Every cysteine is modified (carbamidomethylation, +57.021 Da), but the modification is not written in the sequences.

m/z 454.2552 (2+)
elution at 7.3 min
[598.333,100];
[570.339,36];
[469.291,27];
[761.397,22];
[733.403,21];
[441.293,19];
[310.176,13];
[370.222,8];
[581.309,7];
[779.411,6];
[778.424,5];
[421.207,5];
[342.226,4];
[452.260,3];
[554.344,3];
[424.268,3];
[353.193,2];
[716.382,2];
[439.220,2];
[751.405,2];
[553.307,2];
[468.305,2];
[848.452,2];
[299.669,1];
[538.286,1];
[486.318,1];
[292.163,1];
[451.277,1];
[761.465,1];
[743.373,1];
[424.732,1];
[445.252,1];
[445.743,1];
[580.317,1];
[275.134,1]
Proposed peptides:
1. RAAAVEYK (confidence 0.99)
Modified residues: none; Monoisotopic mass: 906.4923 Da; Intensity explained: 90%; Bonds covered: 5 of 7; Measured neutral mass: 906.496 Da; Residues whose order the peaks leave open: none
Annotation:
- 310.18: y2
- 439.22: y3
- 538.29: y4
- 751.41: y7
- 370.22: b4
- 469.29: b5
- 598.33: b6
- 299.67: b6 2+
- 761.40: b7
- 421.21: y3-H2O
- 733.40: y7-H2O
- 353.19: b4-NH3
- 451.28: b5-H2O
- 452.26: b5-NH3
- 580.32: b6-H2O
- 581.31: b6-NH3
- 743.37: b7-H2O
- 342.23: a4
- 441.29: a5
- 570.34: a6
- 445.25: p-H2O 2+
- 445.74: p-NH3 2+

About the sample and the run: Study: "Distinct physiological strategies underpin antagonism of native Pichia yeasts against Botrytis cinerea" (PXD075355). Organisms in this study: Pichia kudriavzevii and Pichia kluyveri. Sample conditions: material: cells from culture; treatment: mono-culture. The protease here was trypsin. Instrument used: timsTOF Pro.